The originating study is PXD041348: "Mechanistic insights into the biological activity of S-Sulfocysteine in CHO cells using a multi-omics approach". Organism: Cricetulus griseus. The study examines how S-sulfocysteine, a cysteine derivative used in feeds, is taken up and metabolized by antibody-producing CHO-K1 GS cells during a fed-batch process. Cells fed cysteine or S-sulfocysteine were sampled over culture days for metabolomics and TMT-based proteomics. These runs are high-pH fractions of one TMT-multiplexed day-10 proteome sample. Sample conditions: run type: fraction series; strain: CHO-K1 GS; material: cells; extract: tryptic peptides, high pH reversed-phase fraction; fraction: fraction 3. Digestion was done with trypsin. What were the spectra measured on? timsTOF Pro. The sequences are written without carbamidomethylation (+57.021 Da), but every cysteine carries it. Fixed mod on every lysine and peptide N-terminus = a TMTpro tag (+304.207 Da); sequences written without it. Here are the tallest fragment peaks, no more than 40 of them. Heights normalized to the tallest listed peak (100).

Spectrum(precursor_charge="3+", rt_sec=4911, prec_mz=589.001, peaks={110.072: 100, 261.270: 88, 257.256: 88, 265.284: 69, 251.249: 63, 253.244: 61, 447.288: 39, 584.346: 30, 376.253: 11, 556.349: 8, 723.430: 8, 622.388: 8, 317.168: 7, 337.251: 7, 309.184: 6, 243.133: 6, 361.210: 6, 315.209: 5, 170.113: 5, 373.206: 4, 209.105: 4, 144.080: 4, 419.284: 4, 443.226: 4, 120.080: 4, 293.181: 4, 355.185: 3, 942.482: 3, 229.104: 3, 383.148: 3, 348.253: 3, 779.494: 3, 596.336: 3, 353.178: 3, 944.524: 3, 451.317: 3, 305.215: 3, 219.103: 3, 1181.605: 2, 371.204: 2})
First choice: AAHLMDVTGNK, 99%
Calculated mass: 1763.9849 Da
Explained intensity: 31%
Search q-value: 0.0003
Measured neutral mass: 1763.981 Da
Order taken from the database: L4-V7, G9-N10
Peak annotations: 110.072 Imm-H, 305.215 cleaved tag, 348.253 a1, 376.253 b1, 447.288 b2, 451.317 y1, 556.349 a3, 584.346 b3, 622.388 y3, 723.430 y4